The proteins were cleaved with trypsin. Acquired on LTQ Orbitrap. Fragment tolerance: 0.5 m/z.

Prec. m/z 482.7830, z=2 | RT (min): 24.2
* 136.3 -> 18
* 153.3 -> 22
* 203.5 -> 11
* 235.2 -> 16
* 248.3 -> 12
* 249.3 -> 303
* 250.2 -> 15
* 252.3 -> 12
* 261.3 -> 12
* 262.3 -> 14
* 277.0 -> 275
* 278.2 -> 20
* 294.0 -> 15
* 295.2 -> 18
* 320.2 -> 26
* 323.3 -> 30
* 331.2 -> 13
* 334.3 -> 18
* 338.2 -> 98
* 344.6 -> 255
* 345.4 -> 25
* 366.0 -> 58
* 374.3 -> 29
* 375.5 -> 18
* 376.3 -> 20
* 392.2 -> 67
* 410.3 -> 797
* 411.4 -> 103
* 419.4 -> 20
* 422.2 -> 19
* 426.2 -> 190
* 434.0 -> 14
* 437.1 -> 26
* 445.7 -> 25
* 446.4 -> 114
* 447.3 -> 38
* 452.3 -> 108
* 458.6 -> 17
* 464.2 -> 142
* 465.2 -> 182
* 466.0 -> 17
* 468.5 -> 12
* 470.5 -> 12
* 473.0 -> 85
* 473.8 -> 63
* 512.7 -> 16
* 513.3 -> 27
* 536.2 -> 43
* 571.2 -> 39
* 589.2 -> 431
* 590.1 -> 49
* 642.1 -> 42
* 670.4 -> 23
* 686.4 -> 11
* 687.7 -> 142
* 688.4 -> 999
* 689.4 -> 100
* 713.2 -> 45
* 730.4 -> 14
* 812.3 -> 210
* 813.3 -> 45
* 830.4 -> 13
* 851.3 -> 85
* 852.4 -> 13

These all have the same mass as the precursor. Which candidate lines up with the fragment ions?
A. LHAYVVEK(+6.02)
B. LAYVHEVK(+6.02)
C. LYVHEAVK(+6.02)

LYVHEAVK(+6.02), listed as C. Matched b and y ions per candidate: 4 for A, 7 for B and 16 for C.

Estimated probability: 99%
Fragment assignments:
323.3,y3+ +AVK(+6.02)
452.3,y4+ +E
589.2,y5+ +H
688.4,y6+ +V
344.6,y6++
851.3,y7+ +Y
426.2,y7++
277.0,b2+ +LY
513.3,b4+ +VH
642.1,b5+ +E
713.2,b6+ +A
812.3,b7+ +V
571.2,y5-H2O+
670.4,y6-H2O+
590.1,y5+ iso1
689.4,y6+ iso1
813.3,b7+ iso1
852.4,y7+ iso1